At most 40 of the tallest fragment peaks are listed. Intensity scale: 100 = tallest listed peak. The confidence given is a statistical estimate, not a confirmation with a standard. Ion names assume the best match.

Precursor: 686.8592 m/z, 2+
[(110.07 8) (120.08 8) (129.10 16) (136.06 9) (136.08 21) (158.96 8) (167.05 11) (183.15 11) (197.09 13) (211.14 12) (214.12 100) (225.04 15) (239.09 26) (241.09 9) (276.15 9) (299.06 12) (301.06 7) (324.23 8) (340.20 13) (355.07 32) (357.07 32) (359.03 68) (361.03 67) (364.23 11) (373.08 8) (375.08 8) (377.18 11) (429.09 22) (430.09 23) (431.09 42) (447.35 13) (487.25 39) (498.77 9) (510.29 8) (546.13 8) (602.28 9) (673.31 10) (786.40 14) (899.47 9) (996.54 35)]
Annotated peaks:
y(2) +KE	276.15
y(4) +PN	487.25
y(5) +D	602.28
y(6) +A	673.31
y(7) +I	786.40
y(8) +I	899.47
y(9) +P	996.54
y(9)^2	498.77
b(2) +VN	214.12
b(3) +Y	377.18
b(2)-NH3	197.09
int. PII	324.23
int. PNK	340.20
int. PIIAD	510.29
immonium Y	136.08
What it could be:
1) VNYPIIADPNKE | 99%
Chemical formula: C62H97N15O20
Mass error: +0.3 ppm
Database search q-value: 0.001
Observed mass: 1371.704 Da
Cleavage: one end was not made by the enzyme

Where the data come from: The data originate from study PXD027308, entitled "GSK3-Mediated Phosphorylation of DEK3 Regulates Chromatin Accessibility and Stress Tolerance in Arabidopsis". The sample was taken from Arabidopsis thaliana. Experimental condition: material: seedling nuclei; time: 10 days old; genotype: DEK3 T313D-GFP (phospho-mimic); treatment: GFP immunoprecipitation; extract: anti-GFP pull-down of cross-linked nuclear extract. Cleavage enzyme: trypsin. The instrument in this experiment was Q Exactive; ions were fragmented by HCD.